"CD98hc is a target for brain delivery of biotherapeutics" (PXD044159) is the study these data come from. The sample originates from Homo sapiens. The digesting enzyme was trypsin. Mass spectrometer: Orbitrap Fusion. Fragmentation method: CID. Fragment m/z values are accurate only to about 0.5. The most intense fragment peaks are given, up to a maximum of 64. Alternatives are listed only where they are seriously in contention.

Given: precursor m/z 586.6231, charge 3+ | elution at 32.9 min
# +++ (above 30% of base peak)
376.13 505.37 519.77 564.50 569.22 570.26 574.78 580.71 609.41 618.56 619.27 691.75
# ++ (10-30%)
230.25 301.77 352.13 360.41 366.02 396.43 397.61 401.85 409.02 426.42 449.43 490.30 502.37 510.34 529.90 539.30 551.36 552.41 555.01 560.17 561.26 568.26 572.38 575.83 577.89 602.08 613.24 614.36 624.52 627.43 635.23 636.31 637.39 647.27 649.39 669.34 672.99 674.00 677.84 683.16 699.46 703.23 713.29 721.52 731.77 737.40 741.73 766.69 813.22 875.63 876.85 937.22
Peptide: GHTLYTSDYTNEK(tmt)
How sure: 0.99
Mods: a TMT 6/10/11-plex tag on K13
Theoretical neutral mass: 1756.8471 Da
Matched intensity: 26%
Bonds covered: 7 of 12
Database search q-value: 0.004
Protein's organism: Homo sapiens
Precursor neutral mass: 1756.847 Da
Annotated peaks: y1 (376.13) | b4 (409.02) | y2 (505.37) | b9^2+ (519.77) | b10^2+ (570.26) | b5 (572.38) | parent-H2O^3+ (580.71) | y3 (619.27) | b11^2+ (627.43) | b12^2+ (691.75) | y10^2+ (731.77)